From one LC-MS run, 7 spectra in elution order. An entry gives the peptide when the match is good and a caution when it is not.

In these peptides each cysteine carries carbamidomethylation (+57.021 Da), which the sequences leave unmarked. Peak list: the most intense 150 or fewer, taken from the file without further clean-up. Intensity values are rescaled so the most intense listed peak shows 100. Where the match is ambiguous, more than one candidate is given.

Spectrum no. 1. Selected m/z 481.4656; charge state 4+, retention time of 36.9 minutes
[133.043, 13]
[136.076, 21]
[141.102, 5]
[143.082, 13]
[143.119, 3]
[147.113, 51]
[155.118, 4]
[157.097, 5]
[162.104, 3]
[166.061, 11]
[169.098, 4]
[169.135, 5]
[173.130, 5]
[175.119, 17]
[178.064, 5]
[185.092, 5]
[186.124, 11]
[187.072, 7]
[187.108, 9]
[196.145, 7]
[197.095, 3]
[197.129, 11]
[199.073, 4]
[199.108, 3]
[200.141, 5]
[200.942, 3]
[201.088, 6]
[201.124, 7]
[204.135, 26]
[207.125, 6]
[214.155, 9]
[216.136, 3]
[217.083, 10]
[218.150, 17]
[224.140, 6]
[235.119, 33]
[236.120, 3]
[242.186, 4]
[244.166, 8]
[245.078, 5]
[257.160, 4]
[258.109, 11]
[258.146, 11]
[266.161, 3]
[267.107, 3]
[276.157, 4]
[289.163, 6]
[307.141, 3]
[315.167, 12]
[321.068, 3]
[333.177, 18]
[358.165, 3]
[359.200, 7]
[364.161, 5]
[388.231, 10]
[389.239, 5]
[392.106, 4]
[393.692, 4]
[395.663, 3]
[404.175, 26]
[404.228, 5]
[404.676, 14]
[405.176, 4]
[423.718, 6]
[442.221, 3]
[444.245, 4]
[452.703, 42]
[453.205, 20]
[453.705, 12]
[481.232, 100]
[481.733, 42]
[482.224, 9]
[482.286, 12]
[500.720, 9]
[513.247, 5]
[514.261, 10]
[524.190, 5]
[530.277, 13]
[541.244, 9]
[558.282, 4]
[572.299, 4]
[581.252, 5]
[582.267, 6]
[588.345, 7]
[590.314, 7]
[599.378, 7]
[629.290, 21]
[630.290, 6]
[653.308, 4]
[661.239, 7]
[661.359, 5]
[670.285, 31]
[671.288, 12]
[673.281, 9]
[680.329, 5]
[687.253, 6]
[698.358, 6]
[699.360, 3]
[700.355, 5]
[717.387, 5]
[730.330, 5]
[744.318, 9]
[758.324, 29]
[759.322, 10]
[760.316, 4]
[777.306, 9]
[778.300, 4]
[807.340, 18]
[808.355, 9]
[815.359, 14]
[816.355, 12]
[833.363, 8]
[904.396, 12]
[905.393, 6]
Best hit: LEKCCAAADPHECYAK, 0.85
Mods: only the fixed ones | Chemical formula: C79H123N23O27S3 | Calculated monoisotopic mass: 1921.8121 Da | Share of listed intensity explained: 36% | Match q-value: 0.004 | Order not shown by the fragments: L1-A6, D9-P10, C13-Y14
Annotation:
133.043: immonium C(cam)
136.076: immonium Y
147.113: y1
200.141: y2-H2O
201.124: y2-NH3
218.150: y2
258.109: int. AAD
364.161: y9^3
392.106: int. CCA
395.663: y6-NH3^2
404.175: y6^2
404.676: y6^2 M+1
405.176: y6^2 M+2
452.703: b8^2
453.205: b8^2 M+1
453.705: b8^2 M+2
513.247: b4-H2O
524.190: int. PHEC
541.244: y4
581.252: y10^2
670.285: y5
671.288: y5 M+1
673.281: b5-H2O
687.253: int. PHECY
744.318: b6-H2O
807.340: y6
815.359: b7-H2O
816.355: b7-H2O M+1
833.363: b7
904.396: b8
905.393: b8 M+1

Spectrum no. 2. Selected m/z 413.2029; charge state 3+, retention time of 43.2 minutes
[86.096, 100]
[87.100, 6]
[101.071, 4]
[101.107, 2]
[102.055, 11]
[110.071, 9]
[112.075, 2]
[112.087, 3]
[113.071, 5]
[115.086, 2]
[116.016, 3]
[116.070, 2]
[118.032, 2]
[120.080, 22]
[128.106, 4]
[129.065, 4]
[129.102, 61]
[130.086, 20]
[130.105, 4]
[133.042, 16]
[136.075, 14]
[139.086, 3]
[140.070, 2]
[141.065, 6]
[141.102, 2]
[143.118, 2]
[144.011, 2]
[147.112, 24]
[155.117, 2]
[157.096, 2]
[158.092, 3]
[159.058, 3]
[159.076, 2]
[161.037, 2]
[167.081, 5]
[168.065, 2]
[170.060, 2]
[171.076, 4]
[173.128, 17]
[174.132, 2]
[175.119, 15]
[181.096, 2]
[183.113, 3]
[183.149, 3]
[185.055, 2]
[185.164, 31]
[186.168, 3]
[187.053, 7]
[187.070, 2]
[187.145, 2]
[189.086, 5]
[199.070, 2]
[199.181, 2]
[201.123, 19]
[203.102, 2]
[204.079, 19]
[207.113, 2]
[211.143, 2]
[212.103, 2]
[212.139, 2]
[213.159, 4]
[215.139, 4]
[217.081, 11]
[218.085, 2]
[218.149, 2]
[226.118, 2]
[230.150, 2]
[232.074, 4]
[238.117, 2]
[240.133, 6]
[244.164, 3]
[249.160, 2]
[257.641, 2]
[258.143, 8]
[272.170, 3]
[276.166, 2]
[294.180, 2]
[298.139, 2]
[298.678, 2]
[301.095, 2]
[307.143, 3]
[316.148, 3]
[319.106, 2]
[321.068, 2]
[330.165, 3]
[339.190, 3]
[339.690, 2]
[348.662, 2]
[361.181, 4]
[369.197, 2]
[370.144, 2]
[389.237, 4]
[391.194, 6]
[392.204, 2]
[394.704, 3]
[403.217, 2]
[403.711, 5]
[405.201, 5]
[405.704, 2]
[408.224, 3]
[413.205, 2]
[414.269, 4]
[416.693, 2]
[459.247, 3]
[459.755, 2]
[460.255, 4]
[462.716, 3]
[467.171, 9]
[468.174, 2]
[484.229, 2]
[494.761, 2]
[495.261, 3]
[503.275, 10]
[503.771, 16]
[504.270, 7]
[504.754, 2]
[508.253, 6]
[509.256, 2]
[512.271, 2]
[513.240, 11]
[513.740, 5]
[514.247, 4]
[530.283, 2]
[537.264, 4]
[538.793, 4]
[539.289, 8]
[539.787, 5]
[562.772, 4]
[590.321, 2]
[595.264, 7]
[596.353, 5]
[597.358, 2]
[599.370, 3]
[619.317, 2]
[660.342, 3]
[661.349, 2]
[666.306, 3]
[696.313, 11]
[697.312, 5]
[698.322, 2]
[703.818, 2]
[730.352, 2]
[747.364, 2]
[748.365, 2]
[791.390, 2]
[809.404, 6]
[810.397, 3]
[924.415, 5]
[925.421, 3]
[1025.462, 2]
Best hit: no peptide assigned

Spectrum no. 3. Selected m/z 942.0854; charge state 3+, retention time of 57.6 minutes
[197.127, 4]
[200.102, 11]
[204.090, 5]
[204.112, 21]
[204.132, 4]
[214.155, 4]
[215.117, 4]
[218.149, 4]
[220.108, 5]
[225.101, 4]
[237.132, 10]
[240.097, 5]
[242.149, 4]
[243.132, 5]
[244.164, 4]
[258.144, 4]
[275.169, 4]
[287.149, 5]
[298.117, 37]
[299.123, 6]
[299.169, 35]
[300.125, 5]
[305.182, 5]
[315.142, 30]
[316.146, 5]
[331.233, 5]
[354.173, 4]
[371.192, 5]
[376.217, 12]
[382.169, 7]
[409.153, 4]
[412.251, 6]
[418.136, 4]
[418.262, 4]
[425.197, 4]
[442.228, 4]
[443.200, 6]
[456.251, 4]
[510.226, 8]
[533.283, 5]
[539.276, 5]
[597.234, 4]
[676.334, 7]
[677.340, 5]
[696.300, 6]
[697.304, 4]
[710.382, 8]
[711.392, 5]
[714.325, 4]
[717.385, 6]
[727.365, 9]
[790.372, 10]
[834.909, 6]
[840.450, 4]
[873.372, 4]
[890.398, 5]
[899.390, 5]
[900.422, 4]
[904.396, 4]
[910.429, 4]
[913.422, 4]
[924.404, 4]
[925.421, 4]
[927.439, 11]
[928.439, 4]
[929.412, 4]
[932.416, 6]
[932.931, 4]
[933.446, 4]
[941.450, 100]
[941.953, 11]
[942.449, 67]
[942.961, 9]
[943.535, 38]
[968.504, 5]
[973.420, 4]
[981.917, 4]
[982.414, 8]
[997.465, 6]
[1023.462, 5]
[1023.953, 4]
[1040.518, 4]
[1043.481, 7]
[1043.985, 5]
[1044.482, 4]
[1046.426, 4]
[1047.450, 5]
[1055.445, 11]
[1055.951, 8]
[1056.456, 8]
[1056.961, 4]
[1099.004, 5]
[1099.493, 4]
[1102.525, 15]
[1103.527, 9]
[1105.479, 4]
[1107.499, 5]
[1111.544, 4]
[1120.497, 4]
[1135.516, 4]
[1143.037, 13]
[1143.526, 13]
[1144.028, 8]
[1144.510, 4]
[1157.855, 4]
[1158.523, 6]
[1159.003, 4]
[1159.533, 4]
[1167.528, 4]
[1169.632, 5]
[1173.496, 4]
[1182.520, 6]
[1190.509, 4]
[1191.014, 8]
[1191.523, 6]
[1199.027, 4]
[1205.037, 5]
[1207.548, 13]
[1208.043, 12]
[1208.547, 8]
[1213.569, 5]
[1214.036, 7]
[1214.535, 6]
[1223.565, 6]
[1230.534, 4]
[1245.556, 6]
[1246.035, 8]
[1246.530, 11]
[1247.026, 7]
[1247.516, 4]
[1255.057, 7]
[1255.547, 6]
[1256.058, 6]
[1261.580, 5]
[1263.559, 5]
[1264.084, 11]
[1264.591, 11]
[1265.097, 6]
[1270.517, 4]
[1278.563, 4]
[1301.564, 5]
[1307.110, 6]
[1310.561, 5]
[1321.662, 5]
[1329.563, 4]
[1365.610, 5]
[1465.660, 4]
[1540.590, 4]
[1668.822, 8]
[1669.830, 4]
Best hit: WQEGNVFSCSVMHEALHNHYTQK and a sodium ion in place of a proton (+21.982 Da), position not fixed by the fragments, 0.90
Annotation:
258.144: y2-NH3
275.169: y2
287.149: a2
298.117: b2-NH3
299.123: b2-NH3 M+1
315.142: b2
316.146: b2 M+1
376.217: y3
539.276: y4
597.234: b5-H2O
676.334: y5
677.340: y5 M+1
696.300: b6-H2O
697.304: b6-H2O M+1
714.325: b6
790.372: y6
927.439: y7
928.439: y7 M+1
982.414: y16^2
1040.518: y8
1047.450: y17-NH3^2
1105.479: y18^2
1111.544: y9
1182.520: y20-NH3^2
1191.014: y20^2
1191.523: y20^2 M+1
1245.556: y10-NH3
1310.561: y22-H2O^2

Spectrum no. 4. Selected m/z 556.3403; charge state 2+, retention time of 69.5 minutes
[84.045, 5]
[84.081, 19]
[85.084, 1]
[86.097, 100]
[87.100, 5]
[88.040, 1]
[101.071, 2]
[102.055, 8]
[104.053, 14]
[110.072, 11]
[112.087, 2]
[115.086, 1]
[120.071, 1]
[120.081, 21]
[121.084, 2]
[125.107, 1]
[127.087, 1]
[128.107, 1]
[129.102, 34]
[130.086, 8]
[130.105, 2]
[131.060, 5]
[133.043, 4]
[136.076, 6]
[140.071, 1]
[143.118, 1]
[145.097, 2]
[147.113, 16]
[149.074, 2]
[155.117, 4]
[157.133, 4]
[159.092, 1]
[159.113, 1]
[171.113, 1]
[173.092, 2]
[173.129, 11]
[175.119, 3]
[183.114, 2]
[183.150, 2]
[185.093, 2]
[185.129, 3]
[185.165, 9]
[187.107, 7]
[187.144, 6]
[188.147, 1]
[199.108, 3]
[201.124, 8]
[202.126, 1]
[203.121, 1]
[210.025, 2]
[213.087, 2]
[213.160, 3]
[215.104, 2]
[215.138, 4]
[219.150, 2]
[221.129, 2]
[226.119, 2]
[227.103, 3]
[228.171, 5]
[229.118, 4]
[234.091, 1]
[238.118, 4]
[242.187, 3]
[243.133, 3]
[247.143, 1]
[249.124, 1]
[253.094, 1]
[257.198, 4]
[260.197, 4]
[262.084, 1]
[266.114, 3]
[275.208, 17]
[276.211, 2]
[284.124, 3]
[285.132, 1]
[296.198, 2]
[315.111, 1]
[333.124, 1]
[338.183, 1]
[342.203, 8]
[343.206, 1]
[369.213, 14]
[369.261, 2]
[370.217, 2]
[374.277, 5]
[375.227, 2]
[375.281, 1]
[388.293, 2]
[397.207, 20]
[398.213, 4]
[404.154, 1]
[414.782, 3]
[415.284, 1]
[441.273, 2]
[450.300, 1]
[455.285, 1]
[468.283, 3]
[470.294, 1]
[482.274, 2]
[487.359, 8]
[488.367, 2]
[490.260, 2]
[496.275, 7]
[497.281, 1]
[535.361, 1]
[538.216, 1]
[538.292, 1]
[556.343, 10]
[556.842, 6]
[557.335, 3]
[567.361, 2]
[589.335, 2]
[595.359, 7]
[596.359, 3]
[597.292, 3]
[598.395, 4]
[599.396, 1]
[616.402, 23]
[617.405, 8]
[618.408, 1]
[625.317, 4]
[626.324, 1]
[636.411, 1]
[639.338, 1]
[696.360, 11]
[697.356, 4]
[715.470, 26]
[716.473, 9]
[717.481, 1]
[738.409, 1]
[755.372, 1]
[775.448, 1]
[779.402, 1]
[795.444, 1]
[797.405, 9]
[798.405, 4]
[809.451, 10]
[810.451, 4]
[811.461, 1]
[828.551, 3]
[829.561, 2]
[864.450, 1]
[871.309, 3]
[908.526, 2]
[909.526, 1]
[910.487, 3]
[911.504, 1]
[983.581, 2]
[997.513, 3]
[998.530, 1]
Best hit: not identified

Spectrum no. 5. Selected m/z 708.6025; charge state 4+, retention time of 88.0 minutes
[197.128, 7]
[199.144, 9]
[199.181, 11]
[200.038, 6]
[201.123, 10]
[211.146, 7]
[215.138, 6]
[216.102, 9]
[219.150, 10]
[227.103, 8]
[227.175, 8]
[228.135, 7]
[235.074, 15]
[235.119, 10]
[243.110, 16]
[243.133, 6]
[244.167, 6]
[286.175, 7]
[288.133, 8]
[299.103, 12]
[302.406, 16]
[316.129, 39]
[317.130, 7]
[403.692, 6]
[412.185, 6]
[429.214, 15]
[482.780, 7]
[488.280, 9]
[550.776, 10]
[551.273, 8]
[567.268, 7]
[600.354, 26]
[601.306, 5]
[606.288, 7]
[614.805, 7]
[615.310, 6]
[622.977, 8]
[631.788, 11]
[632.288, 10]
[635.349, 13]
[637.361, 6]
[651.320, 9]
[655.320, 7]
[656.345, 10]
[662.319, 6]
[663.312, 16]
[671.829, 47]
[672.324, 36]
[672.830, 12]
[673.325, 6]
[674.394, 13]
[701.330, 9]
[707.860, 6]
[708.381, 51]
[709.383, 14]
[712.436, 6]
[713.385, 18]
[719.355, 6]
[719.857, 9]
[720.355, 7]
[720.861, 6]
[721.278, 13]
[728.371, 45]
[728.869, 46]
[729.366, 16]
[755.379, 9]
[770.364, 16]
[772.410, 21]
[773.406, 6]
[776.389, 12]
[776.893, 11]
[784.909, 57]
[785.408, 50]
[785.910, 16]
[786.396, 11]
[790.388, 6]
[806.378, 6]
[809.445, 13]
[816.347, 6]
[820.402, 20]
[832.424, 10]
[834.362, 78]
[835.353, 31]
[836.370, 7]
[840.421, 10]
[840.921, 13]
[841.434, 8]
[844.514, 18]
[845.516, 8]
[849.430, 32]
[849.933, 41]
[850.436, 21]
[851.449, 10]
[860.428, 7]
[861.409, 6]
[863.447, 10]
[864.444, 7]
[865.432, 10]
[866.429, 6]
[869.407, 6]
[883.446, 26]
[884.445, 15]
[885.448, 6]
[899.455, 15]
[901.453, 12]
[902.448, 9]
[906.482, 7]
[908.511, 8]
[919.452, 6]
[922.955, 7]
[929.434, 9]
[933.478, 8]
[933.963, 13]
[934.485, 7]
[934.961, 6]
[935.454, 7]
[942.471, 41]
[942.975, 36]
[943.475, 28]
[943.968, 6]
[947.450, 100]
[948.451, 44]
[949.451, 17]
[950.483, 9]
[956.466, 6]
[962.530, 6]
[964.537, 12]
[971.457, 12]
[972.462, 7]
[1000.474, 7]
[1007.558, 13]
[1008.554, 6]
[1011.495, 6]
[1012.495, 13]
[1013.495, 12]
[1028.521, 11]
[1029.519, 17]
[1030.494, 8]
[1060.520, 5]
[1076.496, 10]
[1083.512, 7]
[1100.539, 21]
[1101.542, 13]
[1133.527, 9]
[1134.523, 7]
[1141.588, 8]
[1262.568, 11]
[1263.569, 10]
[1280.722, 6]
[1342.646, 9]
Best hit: SM[+15.9949]GGKEDLIWELLNQAQEHFGK[+42.0106]DK, 0.30 / SM[+15.9949]GGKEDLIWELLNQAQEHFGKDK[+42.0106], 0.05
Annotation under the best match:
235.074: b2
429.214: int. IWE
567.268: b10^2
606.288: y10-H2O^2
631.788: b11^2
632.288: b11^2 M+1
663.312: y11-H2O^2
719.857: y12-H2O^2
720.355: y12-H2O^2 M+1
720.861: y12-H2O^2 M+2
721.278: b7
728.869: y12^2
729.366: y12^2 M+1
755.379: y6-H2O
770.364: b8-CH4SO
776.389: y13-H2O^2
776.893: y13-H2O^2 M+1
816.347: b8-H2O
834.362: b8
840.921: y14-H2O^2
849.933: y14^2
850.436: y14^2 M+1
883.446: b9-CH4SO
884.445: b9-CH4SO M+1
885.448: b9-CH4SO M+2
901.453: b16^2
919.452: a9
929.434: b9-H2O
933.963: y15-H2O^2
947.450: b9
948.451: b9 M+1
949.451: b9 M+2
956.466: b17-H2O^2
1012.495: y8-H2O
1013.495: y8-H2O M+1
1030.494: y8
1083.512: y9-H2O
1133.527: b10
1134.523: b10 M+1
1262.568: b11
1263.569: b11 M+1

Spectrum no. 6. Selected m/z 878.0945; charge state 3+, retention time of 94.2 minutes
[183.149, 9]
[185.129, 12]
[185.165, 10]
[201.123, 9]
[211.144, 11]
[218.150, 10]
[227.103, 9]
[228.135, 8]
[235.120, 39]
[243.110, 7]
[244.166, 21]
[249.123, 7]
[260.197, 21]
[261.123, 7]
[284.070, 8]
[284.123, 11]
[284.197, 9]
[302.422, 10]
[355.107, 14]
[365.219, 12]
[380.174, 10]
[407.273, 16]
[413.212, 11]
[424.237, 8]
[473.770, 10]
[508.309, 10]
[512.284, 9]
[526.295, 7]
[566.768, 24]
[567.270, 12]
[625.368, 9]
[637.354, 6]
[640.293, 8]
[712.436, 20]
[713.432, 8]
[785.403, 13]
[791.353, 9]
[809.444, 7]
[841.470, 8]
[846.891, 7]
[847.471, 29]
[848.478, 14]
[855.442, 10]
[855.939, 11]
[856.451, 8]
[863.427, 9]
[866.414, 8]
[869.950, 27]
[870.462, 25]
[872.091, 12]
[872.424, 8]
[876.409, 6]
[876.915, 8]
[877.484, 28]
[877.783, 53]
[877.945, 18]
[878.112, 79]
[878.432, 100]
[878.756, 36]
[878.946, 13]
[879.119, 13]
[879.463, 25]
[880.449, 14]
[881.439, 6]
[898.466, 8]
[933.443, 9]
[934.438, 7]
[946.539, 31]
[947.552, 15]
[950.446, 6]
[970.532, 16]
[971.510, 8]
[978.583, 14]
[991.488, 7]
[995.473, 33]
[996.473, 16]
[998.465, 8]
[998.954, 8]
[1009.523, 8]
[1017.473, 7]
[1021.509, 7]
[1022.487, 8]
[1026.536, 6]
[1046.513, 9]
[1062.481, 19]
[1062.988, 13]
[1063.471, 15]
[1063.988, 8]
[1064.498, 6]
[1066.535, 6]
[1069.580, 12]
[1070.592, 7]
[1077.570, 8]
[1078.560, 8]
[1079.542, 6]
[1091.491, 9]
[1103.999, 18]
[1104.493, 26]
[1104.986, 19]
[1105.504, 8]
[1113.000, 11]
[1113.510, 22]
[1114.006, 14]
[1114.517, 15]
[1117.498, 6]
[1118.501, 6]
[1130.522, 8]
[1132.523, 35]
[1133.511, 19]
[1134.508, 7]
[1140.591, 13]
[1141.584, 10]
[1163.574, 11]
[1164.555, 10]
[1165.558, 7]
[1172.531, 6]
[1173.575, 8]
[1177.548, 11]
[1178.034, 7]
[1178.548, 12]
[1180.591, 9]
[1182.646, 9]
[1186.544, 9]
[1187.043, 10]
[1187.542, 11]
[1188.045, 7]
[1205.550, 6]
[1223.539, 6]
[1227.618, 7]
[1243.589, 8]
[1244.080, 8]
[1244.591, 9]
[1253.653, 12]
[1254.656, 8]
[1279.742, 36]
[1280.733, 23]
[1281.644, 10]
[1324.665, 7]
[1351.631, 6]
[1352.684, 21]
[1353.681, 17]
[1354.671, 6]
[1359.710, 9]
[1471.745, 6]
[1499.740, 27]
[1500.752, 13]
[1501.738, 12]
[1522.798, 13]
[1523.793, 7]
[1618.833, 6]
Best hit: LVRPEVDVMCT[-18.0106]AFHDNEETFLK, 0.25 / LVRPEVD[-18.0106]VMCTAFHDNEETFLK, 0.10
Annotation under the best match:
185.165: a2
260.197: y2
407.273: y3
508.309: y4
566.768: y9^2
567.270: y9^2 M+1
637.354: y5
640.293: y10^2
809.444: b7
863.427: y7-NH3
872.091: precursor-H2O^3
872.424: precursor-H2O^3 M+1
880.449: y7
995.473: y8
996.473: y8 M+1
998.465: b17^2
1113.510: b19^2
1114.006: b19^2 M+1
1114.517: b19^2 M+2
1132.523: y9
1178.034: b20-H2O^2
1178.548: b20-NH3^2
1243.589: b21^2

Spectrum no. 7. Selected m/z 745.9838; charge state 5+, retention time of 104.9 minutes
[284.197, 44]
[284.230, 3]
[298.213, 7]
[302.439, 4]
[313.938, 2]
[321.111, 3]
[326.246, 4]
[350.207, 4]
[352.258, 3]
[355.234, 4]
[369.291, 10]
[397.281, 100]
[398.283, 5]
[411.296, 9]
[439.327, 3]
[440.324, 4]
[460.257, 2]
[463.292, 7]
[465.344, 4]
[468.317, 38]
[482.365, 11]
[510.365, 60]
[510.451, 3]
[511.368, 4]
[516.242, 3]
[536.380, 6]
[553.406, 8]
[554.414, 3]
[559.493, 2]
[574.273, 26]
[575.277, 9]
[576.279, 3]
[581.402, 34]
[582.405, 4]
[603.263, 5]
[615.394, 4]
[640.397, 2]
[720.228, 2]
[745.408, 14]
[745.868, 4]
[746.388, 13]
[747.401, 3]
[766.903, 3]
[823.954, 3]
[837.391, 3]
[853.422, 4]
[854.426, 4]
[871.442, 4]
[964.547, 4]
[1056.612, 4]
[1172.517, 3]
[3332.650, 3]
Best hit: VIAALLQTMEDQGNQRVQAHAAAALINFTEDCPK picked at isotope +2, 0.50
Annotation:
284.197: b3
298.213: int. ALL
355.234: b4
440.324: a5
468.317: b5
553.406: a6
554.414: a6 M+1
581.402: b6
582.405: b6 M+1

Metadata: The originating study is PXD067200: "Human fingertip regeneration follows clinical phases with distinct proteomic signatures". The origin of the sample is Homo sapiens. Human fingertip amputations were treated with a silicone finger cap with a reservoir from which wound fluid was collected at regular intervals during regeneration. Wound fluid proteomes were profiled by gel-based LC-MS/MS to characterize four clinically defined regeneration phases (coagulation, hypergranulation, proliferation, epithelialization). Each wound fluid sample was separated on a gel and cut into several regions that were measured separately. The sample: material: wound fluid; clinical group: fingertip amputation wound; treatment: silicone finger cap. The digestion used trypsin. Recorded on Q Exactive HF.